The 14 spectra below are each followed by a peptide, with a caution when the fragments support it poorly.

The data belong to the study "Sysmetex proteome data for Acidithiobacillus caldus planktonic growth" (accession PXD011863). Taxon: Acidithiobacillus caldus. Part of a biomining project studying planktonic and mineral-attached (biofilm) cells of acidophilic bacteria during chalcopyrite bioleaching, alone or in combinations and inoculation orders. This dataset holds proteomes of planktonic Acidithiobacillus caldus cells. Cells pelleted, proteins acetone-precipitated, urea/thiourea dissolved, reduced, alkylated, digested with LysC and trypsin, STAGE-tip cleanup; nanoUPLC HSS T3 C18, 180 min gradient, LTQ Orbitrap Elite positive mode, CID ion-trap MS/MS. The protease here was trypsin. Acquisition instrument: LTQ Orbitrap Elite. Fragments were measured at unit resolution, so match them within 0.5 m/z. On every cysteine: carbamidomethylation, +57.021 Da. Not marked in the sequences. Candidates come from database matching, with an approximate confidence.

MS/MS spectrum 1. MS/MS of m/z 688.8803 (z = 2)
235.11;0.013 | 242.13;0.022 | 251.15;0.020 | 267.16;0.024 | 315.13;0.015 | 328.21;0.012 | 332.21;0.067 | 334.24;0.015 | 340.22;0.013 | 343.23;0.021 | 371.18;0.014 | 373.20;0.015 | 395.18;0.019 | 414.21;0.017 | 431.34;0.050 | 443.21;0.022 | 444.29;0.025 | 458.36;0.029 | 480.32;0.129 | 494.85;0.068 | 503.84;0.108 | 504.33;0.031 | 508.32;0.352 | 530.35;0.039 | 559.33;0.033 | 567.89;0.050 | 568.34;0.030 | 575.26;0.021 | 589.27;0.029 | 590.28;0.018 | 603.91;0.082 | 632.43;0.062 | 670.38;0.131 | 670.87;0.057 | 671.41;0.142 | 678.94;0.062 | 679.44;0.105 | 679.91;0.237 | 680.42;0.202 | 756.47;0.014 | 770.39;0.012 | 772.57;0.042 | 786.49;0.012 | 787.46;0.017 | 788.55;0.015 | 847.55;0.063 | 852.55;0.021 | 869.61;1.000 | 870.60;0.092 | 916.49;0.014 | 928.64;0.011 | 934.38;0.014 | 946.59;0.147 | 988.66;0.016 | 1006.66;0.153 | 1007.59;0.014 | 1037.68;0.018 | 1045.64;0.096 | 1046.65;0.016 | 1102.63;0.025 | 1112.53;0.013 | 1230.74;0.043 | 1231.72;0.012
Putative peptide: LGAEHPIEVVGQK - 0.99
Mass error: +0.1 ppm
Protein: Ketol-acid reductoisomerase (NADP(+)) (ilvC, A0A1E7YUT8)
Position in protein: 307-319
Residues the ladder does not order: I7-E8
Matched peaks: 869.61 y8+ | 508.32 b5+ | 679.91 p-H2O++ | 1006.66 y9+ | 946.59 b9+ | 480.32 a5+ | 503.84 y9++ | 1045.64 b10+ | 870.60 y8+ isotope | 603.91 y11++ | 494.85 y9-H2O++ | 332.21 y3+ | 847.55 b8+ | 632.43 y12++ | 431.34 y4+ | 1230.74 b12+ | 772.57 y7+ | 530.35 y5+ | 568.34 y10++ | 1102.63 b11+ | 242.13 b3+ | 343.23 a4+ | 852.55 y8-NH3+ | 1046.65 b10+ isotope | 1007.59 y9+ isotope | 1231.72 b12+ isotope

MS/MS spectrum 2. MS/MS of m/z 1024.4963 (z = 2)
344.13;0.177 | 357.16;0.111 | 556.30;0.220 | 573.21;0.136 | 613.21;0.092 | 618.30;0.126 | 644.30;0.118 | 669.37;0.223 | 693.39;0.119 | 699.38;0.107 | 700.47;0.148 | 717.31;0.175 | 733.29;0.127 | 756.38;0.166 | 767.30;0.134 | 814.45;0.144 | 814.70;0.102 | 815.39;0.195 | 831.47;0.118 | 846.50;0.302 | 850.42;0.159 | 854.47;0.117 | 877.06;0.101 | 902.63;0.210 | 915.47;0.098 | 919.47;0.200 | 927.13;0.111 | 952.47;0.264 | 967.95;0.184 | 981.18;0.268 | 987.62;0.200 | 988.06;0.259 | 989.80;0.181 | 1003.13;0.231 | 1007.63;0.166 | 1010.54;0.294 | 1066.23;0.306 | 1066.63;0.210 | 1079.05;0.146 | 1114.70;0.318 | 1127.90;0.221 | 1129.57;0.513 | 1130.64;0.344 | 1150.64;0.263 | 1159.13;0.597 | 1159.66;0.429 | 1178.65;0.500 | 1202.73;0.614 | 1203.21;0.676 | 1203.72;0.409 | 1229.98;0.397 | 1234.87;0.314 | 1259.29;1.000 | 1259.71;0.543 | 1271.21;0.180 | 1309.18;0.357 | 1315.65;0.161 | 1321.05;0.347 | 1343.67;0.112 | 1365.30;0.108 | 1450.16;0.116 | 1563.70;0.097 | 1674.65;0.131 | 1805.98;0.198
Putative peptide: EYPSDLTIIGIIDNWDPS - 0.90
Mass error: -0.3 ppm
Protein: Carboxysome peptide A (BAE27_10690, A0A1E7YRN0)
Position in protein: 66-83
Residues the ladder does not order: E1-L6, T7-I8, I9-I11, N14-S18
Matched peaks: 1202.73 b11+ | 1129.57 y10+ | 1130.64 y10+ isotope | 846.50 y7+ | 919.47 b8+ | 1315.65 b12+ | 733.29 y6+ | 618.30 y5+ | 1343.67 y12+

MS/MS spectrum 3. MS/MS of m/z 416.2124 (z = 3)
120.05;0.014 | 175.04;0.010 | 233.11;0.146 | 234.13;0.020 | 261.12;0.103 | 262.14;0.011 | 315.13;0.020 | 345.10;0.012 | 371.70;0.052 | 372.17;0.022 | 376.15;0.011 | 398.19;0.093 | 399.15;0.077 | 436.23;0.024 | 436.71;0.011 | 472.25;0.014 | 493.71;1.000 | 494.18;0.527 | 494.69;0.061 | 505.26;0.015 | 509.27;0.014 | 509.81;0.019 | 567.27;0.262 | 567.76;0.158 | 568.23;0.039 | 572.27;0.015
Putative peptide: LFDELGPHYR - 0.99
Mass error: +0.9 ppm
Protein: Large ribosomal subunit protein bL17 (rplQ, A0A1E7YTW0)
Position in protein: 79-88
Residues the ladder does not order: G6-R10
Matched peaks: 493.71 y8++ | 567.27 y9++ | 233.11 a2+ | 261.12 b2+ | 371.70 y6++ | 436.23 y7++ | 315.13 y5++

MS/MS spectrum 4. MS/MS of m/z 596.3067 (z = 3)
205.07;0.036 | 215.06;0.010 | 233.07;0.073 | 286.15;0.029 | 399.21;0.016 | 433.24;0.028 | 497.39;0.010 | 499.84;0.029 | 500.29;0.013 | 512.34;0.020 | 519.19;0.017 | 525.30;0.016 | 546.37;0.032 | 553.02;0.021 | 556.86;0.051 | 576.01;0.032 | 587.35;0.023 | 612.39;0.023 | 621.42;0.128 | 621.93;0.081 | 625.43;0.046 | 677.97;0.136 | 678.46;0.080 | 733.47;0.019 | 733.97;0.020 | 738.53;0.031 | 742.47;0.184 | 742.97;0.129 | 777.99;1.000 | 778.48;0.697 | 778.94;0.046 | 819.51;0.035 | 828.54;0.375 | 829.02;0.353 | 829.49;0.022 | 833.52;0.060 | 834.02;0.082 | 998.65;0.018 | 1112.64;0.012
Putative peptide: MTAELENPYILLHDK - 0.99
Mass error: +0.6 ppm
Protein: Chaperonin GroEL (groEL, A0A1E7YW66)
Position in protein: 211-225
Residues the ladder does not order: P8-Y9, H13-K15
Matched peaks: 777.99 y13++ | 828.54 y14++ | 742.47 y12++ | 677.97 y11++ | 621.42 y10++ | 233.07 b2+ | 556.86 y9++ | 625.43 y5+ | 205.07 a2+ | 819.51 y14-H2O++ | 546.37 b5+ | 738.53 y6+ | 286.15 b3-H2O+ | 499.84 y8++ | 433.24 b4+ | 612.39 y10-H2O++ | 553.02 y14+++ | 512.34 y4+ | 998.65 y8+ | 399.21 y3+ | 1112.64 y9+

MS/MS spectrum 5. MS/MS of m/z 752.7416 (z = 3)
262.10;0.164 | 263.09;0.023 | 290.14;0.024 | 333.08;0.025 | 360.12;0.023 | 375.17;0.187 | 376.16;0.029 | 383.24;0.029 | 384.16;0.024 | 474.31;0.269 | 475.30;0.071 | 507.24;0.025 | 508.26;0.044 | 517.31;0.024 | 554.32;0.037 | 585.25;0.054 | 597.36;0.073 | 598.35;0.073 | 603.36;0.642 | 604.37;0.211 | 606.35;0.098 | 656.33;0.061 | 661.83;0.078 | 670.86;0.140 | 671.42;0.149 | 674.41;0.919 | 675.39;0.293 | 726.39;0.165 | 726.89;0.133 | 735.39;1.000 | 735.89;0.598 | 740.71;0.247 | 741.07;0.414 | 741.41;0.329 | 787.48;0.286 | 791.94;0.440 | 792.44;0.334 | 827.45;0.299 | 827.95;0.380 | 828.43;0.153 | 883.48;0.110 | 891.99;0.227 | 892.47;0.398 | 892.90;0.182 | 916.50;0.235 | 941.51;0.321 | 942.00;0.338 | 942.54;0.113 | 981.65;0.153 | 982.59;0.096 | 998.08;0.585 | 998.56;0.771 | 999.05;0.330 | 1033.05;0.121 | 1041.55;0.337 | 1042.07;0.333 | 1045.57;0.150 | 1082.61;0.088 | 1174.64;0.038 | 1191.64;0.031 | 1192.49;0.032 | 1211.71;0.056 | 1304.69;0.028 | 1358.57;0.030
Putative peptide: APTLLRTEVTEEEIAEVISR - 0.99
Mass error: +0.9 ppm
Protein: Chaperone protein ClpB (clpB, A0A1E7YLA4)
Position in protein: 527-546
Residues the ladder does not order: A1-L4, L5-V9
Matched peaks: 735.39 b13++ | 674.41 y6+ | 603.36 y5+ | 998.08 b18++ | 791.94 b14++ | 1041.55 b19++ | 941.51 b17++ | 827.45 b15++ | 675.39 y6+ isotope | 787.48 y7+ | 474.31 y4+ | 916.50 y8+ | 891.99 b16++ | 604.37 y5+ isotope | 375.17 y3+ | 726.39 b13-H2O++ | 262.10 y2+ | 981.65 b9+ | 1045.57 y9+ | 670.86 b12++ | 606.35 b11++ | 982.59 b9+ isotope | 1082.61 b10+ | 661.83 b12-H2O++ | 597.36 b11-H2O++ | 475.30 y4+ isotope | 656.33 y6-H2O+ | 1211.71 b11+ | 585.25 y5-H2O+ | 1174.64 y10+ | 376.16 y3+ isotope | 383.24 b4+

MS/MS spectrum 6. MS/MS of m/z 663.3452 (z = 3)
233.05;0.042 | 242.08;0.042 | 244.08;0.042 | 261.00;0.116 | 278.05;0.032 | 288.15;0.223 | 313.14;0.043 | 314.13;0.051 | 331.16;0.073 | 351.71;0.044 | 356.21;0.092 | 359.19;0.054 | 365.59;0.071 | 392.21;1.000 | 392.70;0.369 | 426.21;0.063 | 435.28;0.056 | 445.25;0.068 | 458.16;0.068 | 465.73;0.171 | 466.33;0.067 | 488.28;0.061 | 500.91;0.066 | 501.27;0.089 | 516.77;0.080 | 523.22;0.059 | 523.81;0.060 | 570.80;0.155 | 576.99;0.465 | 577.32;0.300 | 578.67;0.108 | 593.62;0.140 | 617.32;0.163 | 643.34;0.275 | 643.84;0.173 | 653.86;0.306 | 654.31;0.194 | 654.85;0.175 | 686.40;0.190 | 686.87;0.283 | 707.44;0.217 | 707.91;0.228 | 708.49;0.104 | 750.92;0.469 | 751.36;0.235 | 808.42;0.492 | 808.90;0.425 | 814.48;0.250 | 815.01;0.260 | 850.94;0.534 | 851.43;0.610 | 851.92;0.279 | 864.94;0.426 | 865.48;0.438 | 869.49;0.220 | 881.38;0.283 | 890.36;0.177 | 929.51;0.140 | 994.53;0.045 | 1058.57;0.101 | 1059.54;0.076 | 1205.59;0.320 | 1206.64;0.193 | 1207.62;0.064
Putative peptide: LRERLDFPASADEAEIR - 0.99
Mass error: +0.7 ppm
Protein: Leucine--tRNA ligase (leuS, A0A1E7Z045)
Position in protein: 773-789
Residues the ladder does not order: L1-D6, P8-A9, A11-D12, A14-E15, I16-R17
Matched peaks: 392.21 b6++ | 850.94 b15++ | 750.92 b13++ | 1205.59 y11+ | 288.15 y2+ | 1206.64 y11+ isotope | 686.40 b12++ | 890.36 y8+ | 465.73 b7++ | 617.32 y5+ | 593.62 b10++ | 1058.57 y10+ | 501.27 b13+++ | 1059.54 y10+ isotope | 488.28 y4+ | 242.08 a2+

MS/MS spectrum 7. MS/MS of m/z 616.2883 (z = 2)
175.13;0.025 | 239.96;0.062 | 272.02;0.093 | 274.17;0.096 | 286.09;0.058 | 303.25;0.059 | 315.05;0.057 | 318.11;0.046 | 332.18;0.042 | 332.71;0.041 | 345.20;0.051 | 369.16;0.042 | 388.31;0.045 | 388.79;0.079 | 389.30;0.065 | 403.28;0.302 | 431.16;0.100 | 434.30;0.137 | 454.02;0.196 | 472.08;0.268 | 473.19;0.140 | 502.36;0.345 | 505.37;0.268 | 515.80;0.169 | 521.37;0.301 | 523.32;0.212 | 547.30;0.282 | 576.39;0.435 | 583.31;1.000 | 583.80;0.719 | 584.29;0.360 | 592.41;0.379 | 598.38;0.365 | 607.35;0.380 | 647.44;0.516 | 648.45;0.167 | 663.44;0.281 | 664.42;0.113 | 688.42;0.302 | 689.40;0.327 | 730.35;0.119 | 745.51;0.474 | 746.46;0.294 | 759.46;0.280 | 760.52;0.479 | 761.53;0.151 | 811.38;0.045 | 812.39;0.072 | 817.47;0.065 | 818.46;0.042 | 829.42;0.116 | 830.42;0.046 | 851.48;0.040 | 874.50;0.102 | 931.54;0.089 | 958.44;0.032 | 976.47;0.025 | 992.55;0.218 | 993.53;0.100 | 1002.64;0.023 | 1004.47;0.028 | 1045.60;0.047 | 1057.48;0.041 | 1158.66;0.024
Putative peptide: ADNGDAWVEVR - 0.99
Mass error: -0.7 ppm
Protein: Chaperone protein DnaK (dnaK, A0A1E7YMD0)
Position in protein: 96-106
Residues the ladder does not order: A1-D2
Matched peaks: 607.35 p-H2O++ | 502.36 y4+ | 403.28 y3+ | 688.42 y5+ | 759.46 y6+ | 523.32 y9++ | 730.35 b7+ | 829.42 b8+ | 874.50 y7+ | 274.17 y2+ | 931.54 y8+ | 812.39 b8-NH3+ | 1045.60 y9+ | 830.42 b8+ isotope | 811.38 b8-H2O+ | 1057.48 b10+ | 958.44 b9+ | 175.13 y1+

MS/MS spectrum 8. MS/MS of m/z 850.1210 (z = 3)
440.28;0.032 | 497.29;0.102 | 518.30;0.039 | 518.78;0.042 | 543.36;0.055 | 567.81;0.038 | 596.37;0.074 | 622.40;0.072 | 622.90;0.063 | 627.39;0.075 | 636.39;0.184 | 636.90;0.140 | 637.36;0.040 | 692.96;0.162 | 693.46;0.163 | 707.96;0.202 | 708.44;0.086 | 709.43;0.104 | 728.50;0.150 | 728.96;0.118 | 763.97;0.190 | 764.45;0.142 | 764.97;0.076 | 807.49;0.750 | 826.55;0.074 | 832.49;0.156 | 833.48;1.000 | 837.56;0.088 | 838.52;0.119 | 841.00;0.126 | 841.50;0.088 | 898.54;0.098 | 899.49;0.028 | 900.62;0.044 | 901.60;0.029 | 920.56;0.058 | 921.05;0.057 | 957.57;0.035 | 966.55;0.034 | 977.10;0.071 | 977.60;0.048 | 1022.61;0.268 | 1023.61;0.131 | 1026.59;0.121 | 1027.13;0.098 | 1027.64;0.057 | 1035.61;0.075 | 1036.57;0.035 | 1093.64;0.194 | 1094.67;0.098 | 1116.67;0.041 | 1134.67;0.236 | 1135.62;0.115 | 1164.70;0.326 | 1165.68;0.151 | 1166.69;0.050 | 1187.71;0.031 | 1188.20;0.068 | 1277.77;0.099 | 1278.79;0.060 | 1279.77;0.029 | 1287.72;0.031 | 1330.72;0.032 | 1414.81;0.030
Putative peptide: EAARDLLEHVHLAAGQQLVGGHAR - 0.99
Mass error: -0.3 ppm
Protein: Uncharacterized protein (BAE27_07695, A0A1E7YMM5)
Position in protein: 32-55
Residues the ladder does not order: A2-D5, L6-E8, G15-Q16, G21-A23
Matched peaks: 807.49 y23+++ | 1164.70 y12+ | 1022.61 y10+ | 1134.67 b10+ | 707.96 y14++ or y20+++ | 1093.64 y11+ | 763.97 b14++ | 636.39 b11++ | 692.96 b12++ | 1165.68 y12+ isotope | 728.50 b13++ | 1023.61 y10+ isotope | 1026.59 b19++ | 1135.62 b10+ isotope | 709.43 y7+ | 497.29 y5+ | 1277.77 y13+ | 898.54 b8+ | 1094.67 y11+ isotope | 837.56 y8+ | 1035.61 b9+ | 596.37 y6+ | 977.10 b18++ | 1278.79 y13+ isotope | 920.56 b17++ | 543.36 b5+ | 1116.67 b10-H2O+ | 518.30 b9++ | 567.81 b10++ | 1036.57 b9+ isotope | 440.28 y4+ | 1187.71 b23++ | 1414.81 y14+ | 899.49 b8+ isotope

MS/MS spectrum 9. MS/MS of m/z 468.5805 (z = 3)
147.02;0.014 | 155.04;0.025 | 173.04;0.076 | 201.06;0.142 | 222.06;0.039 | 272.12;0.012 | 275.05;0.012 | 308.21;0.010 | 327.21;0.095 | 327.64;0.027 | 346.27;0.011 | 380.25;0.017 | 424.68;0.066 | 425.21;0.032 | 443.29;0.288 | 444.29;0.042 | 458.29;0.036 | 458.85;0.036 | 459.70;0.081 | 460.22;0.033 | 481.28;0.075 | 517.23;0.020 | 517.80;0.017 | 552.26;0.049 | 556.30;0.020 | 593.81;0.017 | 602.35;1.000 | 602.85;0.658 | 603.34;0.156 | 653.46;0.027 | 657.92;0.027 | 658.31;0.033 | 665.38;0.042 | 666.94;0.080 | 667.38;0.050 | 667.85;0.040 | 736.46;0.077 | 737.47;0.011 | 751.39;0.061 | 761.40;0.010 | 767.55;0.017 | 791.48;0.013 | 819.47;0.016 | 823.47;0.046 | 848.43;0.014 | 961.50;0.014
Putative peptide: AEGIHEGGPLPAGAK - 0.99
Mass error: -0.6 ppm
Protein: Phospholipid-binding protein (BAE27_00820, A0A1E7YT17)
Position in protein: 71-85
Residues the ladder does not order: G3-I4, H5-E6, P11-K15
Matched peaks: 602.35 y13++ | 443.29 y5+ | 201.06 b2+ | 327.21 y7++ | 666.94 y14++ | 173.04 a2+ | 481.28 b10++ | 424.68 b9++ | 751.39 b8+ | 444.29 y5+ isotope | 222.06 y5++ | 653.46 y7+ | 657.92 y14-H2O++ | 517.23 y11++ | 767.55 y9+ | 961.50 b10+ | 848.43 b9+

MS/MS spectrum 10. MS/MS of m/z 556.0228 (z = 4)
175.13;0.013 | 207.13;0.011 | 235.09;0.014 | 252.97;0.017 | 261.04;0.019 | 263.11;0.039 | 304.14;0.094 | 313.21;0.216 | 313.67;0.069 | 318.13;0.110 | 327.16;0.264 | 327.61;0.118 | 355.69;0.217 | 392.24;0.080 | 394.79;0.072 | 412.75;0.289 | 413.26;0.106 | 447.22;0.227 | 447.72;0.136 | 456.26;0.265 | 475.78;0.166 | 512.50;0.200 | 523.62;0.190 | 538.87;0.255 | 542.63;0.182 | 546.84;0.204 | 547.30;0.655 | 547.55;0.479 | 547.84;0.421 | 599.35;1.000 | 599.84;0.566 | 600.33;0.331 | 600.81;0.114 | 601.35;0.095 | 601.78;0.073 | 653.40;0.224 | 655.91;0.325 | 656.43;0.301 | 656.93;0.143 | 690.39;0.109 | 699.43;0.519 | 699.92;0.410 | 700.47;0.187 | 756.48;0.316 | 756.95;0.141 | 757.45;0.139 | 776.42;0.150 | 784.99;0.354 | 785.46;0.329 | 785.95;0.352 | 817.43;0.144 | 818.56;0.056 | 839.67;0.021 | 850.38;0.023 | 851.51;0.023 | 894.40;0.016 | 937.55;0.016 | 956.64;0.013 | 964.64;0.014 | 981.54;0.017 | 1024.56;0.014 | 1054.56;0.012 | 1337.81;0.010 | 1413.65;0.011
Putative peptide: SNRASHGNSLSHRAPGSIGCR - 0.90
Mass error: -2.6 ppm
Protein: Large ribosomal subunit protein uL3 (rplC, A0A1E7YTU7)
Position in protein: 130-150
Residues the ladder does not order: S1-H6, S11-R13, A14-I18, G19-C20
Matched peaks: 599.35 y11++ | 699.43 y13++ | 784.99 y15++ | 655.91 y12++ | 756.48 y14++ | 412.75 b8++ | 456.26 b9++ | 327.16 b6++ | 653.40 b6+ | 355.69 b7++ | 546.84 y10-H2O++ | 523.62 y15+++ | 817.43 y8+ | 318.13 y2-NH3+ or b6-H2O++ | 690.39 y13-H2O++ | 392.24 y3+ | 818.56 y8+ isotope | 1024.56 b10+ | 175.13 y1+

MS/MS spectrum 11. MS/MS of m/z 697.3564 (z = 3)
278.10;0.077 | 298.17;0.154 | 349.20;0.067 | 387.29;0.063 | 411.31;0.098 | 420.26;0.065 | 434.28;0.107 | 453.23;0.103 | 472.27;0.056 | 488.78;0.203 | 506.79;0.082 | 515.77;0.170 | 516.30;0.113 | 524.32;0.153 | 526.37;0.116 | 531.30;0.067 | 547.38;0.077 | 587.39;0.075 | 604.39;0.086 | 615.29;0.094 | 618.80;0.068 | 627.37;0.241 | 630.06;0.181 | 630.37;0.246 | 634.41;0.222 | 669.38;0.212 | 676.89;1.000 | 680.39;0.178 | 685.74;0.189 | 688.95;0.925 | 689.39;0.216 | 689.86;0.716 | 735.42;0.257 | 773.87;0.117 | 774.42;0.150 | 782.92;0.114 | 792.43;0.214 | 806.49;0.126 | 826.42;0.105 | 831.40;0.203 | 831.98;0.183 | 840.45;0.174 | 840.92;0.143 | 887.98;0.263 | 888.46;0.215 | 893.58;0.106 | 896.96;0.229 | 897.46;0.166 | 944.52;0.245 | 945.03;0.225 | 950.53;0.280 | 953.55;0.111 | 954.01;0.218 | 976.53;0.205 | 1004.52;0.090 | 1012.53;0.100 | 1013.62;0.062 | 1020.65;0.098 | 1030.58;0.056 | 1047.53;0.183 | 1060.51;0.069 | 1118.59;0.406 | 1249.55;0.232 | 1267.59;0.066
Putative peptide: AILLDGGDAWQGSATSLWTK - 0.99
Mass error: -0.3 ppm
Residues the ladder does not order: A1-I2, G6-A9, W18-K20
Matched peaks: 950.53 y9+ | 735.42 y6+ | 896.96 y17++ | 634.41 y5+ | 669.38 b14-H2O++ | 840.45 y16++ | 298.17 b3+ | 806.49 y7+ | 526.37 b5+ | 782.92 y15++ | 953.55 y18++ | 434.28 y3+ | 893.58 y8+ | 826.42 b9+ | 1012.53 b10+ | 411.31 b4+ | 506.79 b10++ | 547.38 y4+ | 1060.51 y10-H2O+ | 1267.59 b13-NH3+ | 1013.62 b10+ isotope

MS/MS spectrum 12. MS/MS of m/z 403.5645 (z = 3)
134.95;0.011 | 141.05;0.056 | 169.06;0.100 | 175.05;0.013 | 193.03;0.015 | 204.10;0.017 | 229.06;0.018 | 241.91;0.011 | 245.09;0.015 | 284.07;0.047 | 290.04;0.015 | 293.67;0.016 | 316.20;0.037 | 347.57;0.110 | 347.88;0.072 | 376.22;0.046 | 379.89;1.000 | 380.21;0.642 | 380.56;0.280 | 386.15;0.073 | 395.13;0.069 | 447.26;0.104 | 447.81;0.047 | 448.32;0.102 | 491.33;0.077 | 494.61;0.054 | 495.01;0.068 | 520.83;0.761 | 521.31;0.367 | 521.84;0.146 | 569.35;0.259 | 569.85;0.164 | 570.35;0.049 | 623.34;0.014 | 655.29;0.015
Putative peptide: APFSGYLGIRK - 0.90
Mass error: +0.3 ppm
Protein: Efflux transporter periplasmic adaptor subunit (BAE27_10800, A0A1E7YVL3)
Position in protein: 168-178
Residues the ladder does not order: S4-K11
Matched peaks: 379.89 y10+++ | 520.83 y9++ | 569.35 y10++ | 347.57 y9+++ | 447.26 y8++ | 169.06 b2+ | 141.05 a2+ | 316.20 b3+

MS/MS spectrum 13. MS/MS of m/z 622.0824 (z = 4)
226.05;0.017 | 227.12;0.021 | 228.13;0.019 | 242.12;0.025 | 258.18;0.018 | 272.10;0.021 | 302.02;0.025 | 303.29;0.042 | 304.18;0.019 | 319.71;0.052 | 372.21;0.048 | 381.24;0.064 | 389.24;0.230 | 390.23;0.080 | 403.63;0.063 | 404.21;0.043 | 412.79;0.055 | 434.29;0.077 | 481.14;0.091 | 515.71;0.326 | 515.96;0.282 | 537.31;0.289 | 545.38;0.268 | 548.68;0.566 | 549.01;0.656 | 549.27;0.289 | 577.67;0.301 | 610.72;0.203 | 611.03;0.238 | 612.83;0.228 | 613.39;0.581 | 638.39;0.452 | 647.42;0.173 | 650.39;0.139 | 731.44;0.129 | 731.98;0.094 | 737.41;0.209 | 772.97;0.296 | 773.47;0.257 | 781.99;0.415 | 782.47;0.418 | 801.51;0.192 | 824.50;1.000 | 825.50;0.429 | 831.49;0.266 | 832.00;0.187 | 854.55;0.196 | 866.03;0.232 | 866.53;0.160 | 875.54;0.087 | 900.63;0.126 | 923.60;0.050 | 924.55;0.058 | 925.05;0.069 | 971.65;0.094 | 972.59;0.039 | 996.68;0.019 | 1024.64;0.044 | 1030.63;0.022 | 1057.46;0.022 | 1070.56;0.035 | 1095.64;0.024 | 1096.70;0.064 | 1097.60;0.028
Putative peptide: DKEGKPIPAHFIQTVSVTFDGAK - 0.90
Mass error: -0.3 ppm
Residues the ladder does not order: D1-E3, G4-Q13, F19-K23
Matched peaks: 824.50 y8+ | 638.39 y6+ | 825.50 y8+ isotope | 781.99 b14++ | 772.97 b14-H2O++ | 537.31 y5+ | 831.49 b15++ | 866.03 b16-H2O++ | 737.41 y7+ | 731.44 b13++ | 924.55 b17++ | 412.79 y8++ | 923.60 y9+ | 372.21 y4-H2O+ | 1024.64 y10+ | 1057.46 y20++ | 227.12 b2-NH3+

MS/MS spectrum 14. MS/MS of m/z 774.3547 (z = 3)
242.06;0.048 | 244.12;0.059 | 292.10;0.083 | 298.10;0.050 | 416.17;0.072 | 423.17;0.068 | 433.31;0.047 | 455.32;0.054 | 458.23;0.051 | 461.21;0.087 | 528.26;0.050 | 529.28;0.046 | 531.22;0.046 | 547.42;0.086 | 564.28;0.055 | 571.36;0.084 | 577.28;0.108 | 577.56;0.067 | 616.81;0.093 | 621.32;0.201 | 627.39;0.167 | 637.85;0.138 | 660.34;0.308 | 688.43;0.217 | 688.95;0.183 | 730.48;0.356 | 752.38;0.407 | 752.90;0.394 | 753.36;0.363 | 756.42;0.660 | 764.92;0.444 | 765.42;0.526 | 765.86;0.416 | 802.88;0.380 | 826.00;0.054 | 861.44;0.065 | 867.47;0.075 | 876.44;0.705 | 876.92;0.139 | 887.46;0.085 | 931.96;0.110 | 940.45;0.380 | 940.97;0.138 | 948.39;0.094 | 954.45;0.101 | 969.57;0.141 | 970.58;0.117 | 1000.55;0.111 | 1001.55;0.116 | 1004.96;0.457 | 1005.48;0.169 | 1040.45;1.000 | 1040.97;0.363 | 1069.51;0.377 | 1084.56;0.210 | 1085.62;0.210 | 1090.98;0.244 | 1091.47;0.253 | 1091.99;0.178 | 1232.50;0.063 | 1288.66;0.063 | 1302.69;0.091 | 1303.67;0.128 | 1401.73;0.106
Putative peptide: AAVAEQFGSADAWHEDLM[Oxidation]SAAK - 0.80; else AAVAEQFGSADAW[Oxidation]HEDLMSAAK - 0.10
Matched peaks for the leading candidate: 1040.45 y19++ | 876.44 y16++ | 756.42 b8-H2O+ | 1004.96 y18++ | 940.45 y17++ | 802.88 y15++ | 627.39 y17+++ | 637.85 y11++ | 1000.55 y9-NH3+ | 867.47 y16-H2O++ | 861.44 b9+ | 242.06 b3+